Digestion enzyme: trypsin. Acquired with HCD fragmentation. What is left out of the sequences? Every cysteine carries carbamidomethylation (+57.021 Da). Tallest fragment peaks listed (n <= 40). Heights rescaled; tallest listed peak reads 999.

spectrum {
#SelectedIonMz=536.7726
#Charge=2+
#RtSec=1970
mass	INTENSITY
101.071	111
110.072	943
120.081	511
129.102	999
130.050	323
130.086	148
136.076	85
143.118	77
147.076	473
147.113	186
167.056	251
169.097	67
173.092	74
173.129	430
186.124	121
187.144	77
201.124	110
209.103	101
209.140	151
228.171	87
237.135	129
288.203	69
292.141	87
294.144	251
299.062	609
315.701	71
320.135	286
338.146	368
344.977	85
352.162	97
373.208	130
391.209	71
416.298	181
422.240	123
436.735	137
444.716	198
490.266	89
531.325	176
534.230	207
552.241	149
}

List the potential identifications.
EAHVDVKFQ
Estimated probability: 99%

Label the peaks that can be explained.
| m/z | ion |
|---|---|
| 101.071 | Q immonium |
| 110.072 | H immonium |
| 120.081 | F immonium |
| 130.050 | y1-NH3 |
| 147.076 | y1 |
| 173.092 | a2 |
| 209.103 | int. AH |
| 209.140 | int. HV-CO |
| 228.171 | int. VK |
| 237.135 | int. HV |
| 294.144 | y2 |
| 320.135 | b3-H2O |
| 338.146 | b3 |
| 352.162 | int. HVD |
| 422.240 | y3 |
| 436.735 | y7++ |
| 490.266 | int. DVKF |
| 534.230 | b5-H2O |
| 552.241 | b5 |

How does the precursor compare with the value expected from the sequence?
theoretical_mz=536.7747; error=-4.0 ppm.

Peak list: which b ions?
b3 and b5.

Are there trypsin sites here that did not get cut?
Yes, 1; the enzyme did not cut after K7.